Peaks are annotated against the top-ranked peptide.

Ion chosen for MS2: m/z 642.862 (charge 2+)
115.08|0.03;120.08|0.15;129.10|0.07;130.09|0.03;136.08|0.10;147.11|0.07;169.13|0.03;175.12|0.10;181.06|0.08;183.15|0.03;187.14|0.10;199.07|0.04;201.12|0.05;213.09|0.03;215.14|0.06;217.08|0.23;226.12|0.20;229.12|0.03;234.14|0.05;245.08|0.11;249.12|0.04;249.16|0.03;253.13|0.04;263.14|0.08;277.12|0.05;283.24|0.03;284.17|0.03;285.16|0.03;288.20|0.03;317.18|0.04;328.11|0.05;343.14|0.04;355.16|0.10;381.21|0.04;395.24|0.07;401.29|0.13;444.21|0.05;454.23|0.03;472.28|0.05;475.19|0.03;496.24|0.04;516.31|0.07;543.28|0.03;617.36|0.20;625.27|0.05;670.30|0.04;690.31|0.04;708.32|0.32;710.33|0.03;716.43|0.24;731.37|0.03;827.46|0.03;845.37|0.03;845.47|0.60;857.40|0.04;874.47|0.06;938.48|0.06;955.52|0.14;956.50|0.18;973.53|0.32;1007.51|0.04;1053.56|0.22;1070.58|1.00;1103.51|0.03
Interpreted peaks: y1 at 175.12 | a2 at 187.14 | int(TD-H2O) at 199.07 | int(VT) at 201.12 | b2 at 215.14 | int(TD) at 217.08 | int(PQ) at 226.12 | int(EV) at 229.12 | y2 at 288.20 | int(PQE) at 355.16 | y3 at 401.29 | int(PQEV) at 454.23 | y4 at 516.31 | y5 at 617.36 | int(PQEVTD) at 670.30 | y6 at 716.43 | y7-H2O at 827.46 | y7 at 845.47 | y8-H2O at 955.52 | y8-NH3 at 956.50 | y8 at 973.53 | y9-NH3 at 1053.56 | y9 at 1070.58
Match: LTPQEVTDILR 99%
PTMs: none
Elemental formula: C56H97N15O19
Share of listed intensity explained: 64%
Backbone bonds with an ion: 9 of 10
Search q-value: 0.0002
From protein: PPM-type phosphatase domain-containing protein (g.39245, A0A1B6G850)
Residues: 55-65
Neutral mass: 1283.709 Da
Residues the ladder does not order: L1-T2

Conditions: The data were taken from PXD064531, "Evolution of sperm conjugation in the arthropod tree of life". Conditions of this sample: organism: Cuerna striata; material: spermatostyles (pooled from several males); extract: SDS-PAGE gel slice, in-gel tryptic digest; fraction: gel slice 3. The proteins had been digested by trypsin. Instrument used: Orbitrap Fusion Lumos.